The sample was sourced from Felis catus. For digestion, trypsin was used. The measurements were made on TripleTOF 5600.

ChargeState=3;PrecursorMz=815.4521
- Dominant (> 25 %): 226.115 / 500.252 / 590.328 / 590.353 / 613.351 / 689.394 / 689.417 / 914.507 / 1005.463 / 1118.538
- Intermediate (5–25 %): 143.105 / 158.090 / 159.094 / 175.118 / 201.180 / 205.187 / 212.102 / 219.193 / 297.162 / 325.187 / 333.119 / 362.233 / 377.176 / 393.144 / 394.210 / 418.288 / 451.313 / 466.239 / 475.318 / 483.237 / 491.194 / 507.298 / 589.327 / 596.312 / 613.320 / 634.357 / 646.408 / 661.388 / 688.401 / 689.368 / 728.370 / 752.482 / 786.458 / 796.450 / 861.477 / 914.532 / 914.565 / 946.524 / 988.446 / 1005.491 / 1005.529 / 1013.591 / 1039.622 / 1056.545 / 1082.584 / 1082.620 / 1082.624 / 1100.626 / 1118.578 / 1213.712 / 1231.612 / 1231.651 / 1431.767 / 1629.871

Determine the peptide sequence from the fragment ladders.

Given a precursor m/z of 815.4521 and a charge of 3+, the neutral mass equals 2443.334 Da.

Reading the y ions from the C-terminus, with water plus a proton (19.018) as the start:
y1 175.118: +156.100 = R
y? 500.252: +325.134 = a gap, left open
y? 613.351: +113.099 = L/I
y? 728.370: +115.019 = D
y? 1005.463: +277.093 = perhaps N + Y (order unknown)
y? 1431.767: +426.304 = a gap, left open
From the end of the y ladder to the whole peptide (MH+): 1012.57 = a gap, left open

In the b series, reading runs from the N-terminus and begins at a proton (1.007):
b1 362.233: +361.226 = G with the terminal +304.21
b2 475.318: +113.085 = L/I
b3 590.353: +115.035 = D
b4 689.417: +99.064 = V
b5 786.458: +97.041 = P
b6 914.532: +128.074 = Q
b7 1013.591: +99.059 = V
b8 1100.626: +87.035 = S
b9 1213.712: +113.086 = L/I

From b 1213.712, y 1005.463 and the neutral mass: 226.17 = maybe L/I + L/I

From these steps alone: (itraq8)-GLDVPQVSL<gap 226.17><gap 277.093>DL<gap 325.134>R. Leu and Ile weigh the same, so both are written L.

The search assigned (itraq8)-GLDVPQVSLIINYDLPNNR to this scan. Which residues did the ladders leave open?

The gap of 226.17 is II, calculated 226.168.
The gap of 277.093 is NY, calculated 277.106.
The gap of 325.134 is PNN, calculated 325.139.
Whole peptide: calculated 2443.338 Da, measured 2443.334.

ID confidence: very high
Identified fragments:
y1-NH3: 158.090
y1: 175.118
internal PN: 212.102
internal VPQ: 325.187
b1: 362.233
internal NYD: 393.144
b2: 475.318
y4-NH3: 483.237
y4: 500.252
b3: 590.353
y5-NH3: 596.312
y5: 613.351
b4: 689.417
y6: 728.370
b5: 786.458
b6: 914.532
y8-NH3: 988.446
y8: 1005.463
b7: 1013.591
b8-H2O: 1082.620
b8: 1100.626
y9: 1118.578
b9: 1213.712
y10: 1231.651
y12: 1431.767